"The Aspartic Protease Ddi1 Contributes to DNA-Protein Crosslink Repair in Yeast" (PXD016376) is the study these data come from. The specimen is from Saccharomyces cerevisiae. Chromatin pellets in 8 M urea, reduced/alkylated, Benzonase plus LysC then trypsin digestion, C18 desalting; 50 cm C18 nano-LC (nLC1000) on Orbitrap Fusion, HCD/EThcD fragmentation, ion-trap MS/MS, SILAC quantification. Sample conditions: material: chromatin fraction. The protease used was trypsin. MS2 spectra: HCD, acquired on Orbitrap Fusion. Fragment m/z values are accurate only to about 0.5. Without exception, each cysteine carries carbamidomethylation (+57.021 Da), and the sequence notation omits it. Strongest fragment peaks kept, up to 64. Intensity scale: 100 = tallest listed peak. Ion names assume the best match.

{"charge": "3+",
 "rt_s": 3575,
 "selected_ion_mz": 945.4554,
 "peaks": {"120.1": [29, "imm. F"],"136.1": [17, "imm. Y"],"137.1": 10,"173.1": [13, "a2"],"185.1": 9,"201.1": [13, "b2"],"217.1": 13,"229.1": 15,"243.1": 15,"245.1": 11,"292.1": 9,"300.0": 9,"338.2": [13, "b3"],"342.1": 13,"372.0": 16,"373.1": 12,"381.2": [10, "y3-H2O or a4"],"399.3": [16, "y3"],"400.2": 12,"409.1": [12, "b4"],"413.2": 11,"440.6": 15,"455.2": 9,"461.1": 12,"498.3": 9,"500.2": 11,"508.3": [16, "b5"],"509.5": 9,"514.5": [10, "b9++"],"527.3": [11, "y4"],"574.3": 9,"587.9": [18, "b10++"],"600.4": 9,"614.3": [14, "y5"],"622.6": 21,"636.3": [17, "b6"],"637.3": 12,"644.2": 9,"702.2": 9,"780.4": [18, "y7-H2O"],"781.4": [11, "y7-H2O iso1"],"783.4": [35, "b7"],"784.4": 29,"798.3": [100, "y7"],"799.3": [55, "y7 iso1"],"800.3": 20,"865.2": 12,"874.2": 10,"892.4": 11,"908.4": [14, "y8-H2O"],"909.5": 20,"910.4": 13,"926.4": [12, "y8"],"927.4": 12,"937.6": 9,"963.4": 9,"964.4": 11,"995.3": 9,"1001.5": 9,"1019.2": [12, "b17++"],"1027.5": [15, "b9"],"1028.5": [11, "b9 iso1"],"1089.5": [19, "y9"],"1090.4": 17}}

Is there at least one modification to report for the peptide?
Yes, a heavy SILAC label on K24.

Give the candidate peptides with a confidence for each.
LSHAVQFPFFSIENQYQPSSQEDK(+8.01)
Estimated probability: 99%

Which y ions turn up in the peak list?
y3, y4, y5, y7, y8 and y9.

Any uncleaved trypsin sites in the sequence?
No.

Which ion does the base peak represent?
mz=798.3; ion=y7; description=the last 7 residues (PSSQEDK), charge 1+

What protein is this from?
Phosphatidylinositol 4,5-bisphosphate-binding protein SLM1 (SLM1, P40485), residues 227 to 250.